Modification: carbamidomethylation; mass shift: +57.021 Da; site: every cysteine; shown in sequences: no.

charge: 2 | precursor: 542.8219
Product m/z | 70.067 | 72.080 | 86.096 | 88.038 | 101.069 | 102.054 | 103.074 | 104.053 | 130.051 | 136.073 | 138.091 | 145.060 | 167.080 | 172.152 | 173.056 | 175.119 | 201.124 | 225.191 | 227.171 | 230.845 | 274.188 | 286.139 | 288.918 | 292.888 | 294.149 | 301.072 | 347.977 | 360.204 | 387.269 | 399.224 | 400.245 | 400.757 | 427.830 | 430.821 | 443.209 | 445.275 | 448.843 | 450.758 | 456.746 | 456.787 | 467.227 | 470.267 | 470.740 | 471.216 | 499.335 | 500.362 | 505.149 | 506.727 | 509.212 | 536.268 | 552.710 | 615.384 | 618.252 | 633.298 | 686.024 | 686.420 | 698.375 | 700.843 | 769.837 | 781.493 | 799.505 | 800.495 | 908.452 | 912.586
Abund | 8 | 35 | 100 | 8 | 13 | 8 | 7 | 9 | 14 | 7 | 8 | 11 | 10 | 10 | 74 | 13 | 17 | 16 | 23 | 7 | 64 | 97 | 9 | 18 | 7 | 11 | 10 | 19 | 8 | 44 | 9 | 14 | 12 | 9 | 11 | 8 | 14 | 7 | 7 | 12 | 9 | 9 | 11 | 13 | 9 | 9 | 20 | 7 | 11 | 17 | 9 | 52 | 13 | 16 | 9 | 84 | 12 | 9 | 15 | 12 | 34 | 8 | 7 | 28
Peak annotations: 175.119 (y1+); 274.188 (y2+); 387.269 (y3+); 500.362 (y4+); 615.384 (y5+); 686.420 (y6+); 799.505 (y7+); 912.586 (y8+); 173.056 (b1+); 286.139 (b2+); 399.224 (b3+); 470.267 (b4+); 698.375 (b6+); 781.493 (y7-H2O+); 145.060 (a1+); 72.080 (imm(V)); 86.096 (imm(L/I)); 88.038 (imm(D)); 102.054 (imm(E))
Best hit: [Carbamyl]-ELLADLIVR
Posterior probability: 0.90
Other possibilities: -
PTMs: carbamylation on the N-terminus
Elemental formula: C48H85N13O15
Share of listed intensity explained: 58%
Cleavages seen: 8 of 8

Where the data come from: The specimen is from Haloferax mediterranei ATCC 33500. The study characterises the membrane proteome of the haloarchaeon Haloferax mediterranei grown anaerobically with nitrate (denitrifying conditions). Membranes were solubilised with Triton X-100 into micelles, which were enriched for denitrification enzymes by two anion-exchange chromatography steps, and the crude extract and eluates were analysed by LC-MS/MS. Experimental condition: strain: R-4 (ATCC 33500); material: membrane fraction (detergent micelles); genotype: wild type; treatment: anaerobic with 50 mM nitrate (denitrifying); time: 6 days anaerobic incubation; medium: 20% salt water with 0.5% yeast extract; extract: Triton X-100 solubilised membrane proteins; method: reversed-phase peptide LC, positive ESI QTOF, Auto MS/MS. Peptides were produced with trypsin as the protease. Precursors were fragmented using CID.